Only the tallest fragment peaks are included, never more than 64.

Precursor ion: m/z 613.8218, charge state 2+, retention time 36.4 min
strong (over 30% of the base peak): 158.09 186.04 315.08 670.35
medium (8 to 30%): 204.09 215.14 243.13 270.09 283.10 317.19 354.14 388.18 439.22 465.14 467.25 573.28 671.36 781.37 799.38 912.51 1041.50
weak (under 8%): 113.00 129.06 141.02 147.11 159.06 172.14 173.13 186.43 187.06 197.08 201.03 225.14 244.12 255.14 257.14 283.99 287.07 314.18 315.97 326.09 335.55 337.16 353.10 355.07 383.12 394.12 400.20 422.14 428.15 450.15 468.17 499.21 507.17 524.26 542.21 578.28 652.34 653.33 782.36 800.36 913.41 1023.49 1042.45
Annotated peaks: 129.06 -> y1-H2O, 147.11 -> y1, 158.09 -> a2, 186.04 -> b2, 204.09 -> y2, 287.07 -> a3, 315.08 -> b3, 317.19 -> y3, 388.18 -> y4, 428.15 -> b4, 499.21 -> y5-NH3, 573.28 -> y6, 652.34 -> y7-H2O, 670.35 -> y7, 671.36 -> y7 13C, 781.37 -> y8-H2O, 799.38 -> y8, 800.36 -> y8 13C, 912.51 -> y9, 913.41 -> y9 13C, 1041.50 -> y10, 1042.45 -> y10 13C
Putative peptide: [+57.0215]-GAELEPGQALGK - moderate
Precursor neutral mass: 1225.629 Da

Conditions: Protein digestion was performed with trypsin. Acquired with HCD fragmentation. Fragment tolerance: 0.5 m/z.